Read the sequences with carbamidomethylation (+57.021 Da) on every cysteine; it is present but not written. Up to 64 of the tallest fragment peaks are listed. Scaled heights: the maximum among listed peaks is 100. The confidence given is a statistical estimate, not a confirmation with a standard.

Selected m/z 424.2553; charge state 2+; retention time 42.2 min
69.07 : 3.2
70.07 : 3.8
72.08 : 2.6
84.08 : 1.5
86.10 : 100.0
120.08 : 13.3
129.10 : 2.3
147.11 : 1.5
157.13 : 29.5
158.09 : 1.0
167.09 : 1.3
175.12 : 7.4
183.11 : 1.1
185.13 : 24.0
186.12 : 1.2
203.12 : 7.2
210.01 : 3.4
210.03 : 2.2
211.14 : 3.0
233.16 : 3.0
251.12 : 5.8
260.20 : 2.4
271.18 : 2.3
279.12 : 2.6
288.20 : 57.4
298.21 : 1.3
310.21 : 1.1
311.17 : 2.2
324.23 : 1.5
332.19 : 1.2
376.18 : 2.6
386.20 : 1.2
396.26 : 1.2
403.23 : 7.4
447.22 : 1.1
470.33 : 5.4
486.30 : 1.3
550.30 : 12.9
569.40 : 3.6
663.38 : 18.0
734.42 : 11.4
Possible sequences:
* IALFDIR 0.99
Explained intensity: 82%; Protein match: Phosphatidylinositol 3-and 4-kinase (TGGT1_276170, S7VW73); Position in protein: 319-325; Neutral mass: 846.496 Da; Order taken from the database: none
What each peak is:
- imm L/I, 86.10
- y(2), 288.20
- a(2), 157.13
- b(2), 185.13
- y(5), 663.38
- imm F, 120.08
- y(4), 550.30
- y(6), 734.42
- y(3), 403.23
- y(1), 175.12
- internal LFD, 376.18
- y(2)-NH3, 271.18
- b(3), 298.21
- y(3)-NH3, 386.20
- y(5)++, 332.19
- internal ALFD, 447.22
- y(1)-NH3, 158.09

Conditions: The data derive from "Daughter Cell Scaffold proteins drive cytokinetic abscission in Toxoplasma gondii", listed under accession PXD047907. The sample was obtained from Toxoplasma gondii GT1. The study characterises Daughter Cell Scaffold proteins (DCS1, DCS2, PP2A-B2/DCS3) needed for cytokinetic abscission in Toxoplasma gondii tachyzoites. HA-tagged auxin-degradable strains and the parental Tir1 strain were used in anti-HA co-immunoprecipitations, with input and bound fractions analysed by mass spectrometry to find interacting partners. Sample conditions: material: tachyzoites. Protease used: trypsin. These spectra were measured on Q Exactive.